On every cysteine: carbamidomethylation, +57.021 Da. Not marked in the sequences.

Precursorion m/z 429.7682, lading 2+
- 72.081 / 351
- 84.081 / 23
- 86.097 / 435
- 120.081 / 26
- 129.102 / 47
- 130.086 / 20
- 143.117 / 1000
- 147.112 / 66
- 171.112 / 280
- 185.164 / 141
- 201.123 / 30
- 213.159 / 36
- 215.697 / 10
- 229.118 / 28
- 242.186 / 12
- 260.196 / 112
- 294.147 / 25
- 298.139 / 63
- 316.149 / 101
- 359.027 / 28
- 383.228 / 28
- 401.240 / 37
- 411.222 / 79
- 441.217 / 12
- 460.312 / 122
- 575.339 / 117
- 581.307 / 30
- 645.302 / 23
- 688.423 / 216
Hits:
1. AVIDSIIK [99%]
Modifications: none
Chemical formula: C39H71N9O12
Calculated monoisotopic mass: 857.5222 Da
Precursor mass error: -0.4 ppm
Share of listed intensity explained: 91%
Backbone bonds with an ion: 5 of 7
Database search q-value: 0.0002
Source protein: Putative odorant binding protein 26 (OBP26, G8B1N1)
Species: Nasonia vitripennis
Neutral mass: 857.522 Da
Order taken from the database: A1-V2, S5-I6
Fragment matches: 147.112 = y1 +K, 260.196 = y2 +I, 460.312 = y4 +SI, 575.339 = y5 +D, 688.423 = y6 +I, 171.112 = b2 +AV, 129.102 = y1-H2O, 130.086 = y1-NH3, 242.186 = y2-H2O, 143.117 = a2, 185.164 = internal VI-CO, 201.123 = internal SI, 213.159 = internal VI, 229.118 = internal ID, 298.139 = internal IDS-H2O, 316.149 = internal IDS, 72.081 = immonium V, 84.081 = immonium K-NH3, 86.097 = immonium L/I

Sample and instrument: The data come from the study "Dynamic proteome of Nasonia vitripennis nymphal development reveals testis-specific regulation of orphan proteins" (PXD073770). The sample was taken from Nasonia vitripennis. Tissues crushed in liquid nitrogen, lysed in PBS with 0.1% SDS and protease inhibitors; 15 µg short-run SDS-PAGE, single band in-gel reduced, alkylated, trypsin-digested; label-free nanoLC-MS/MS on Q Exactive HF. Protease used: trypsin. MS used: Q Exactive HF.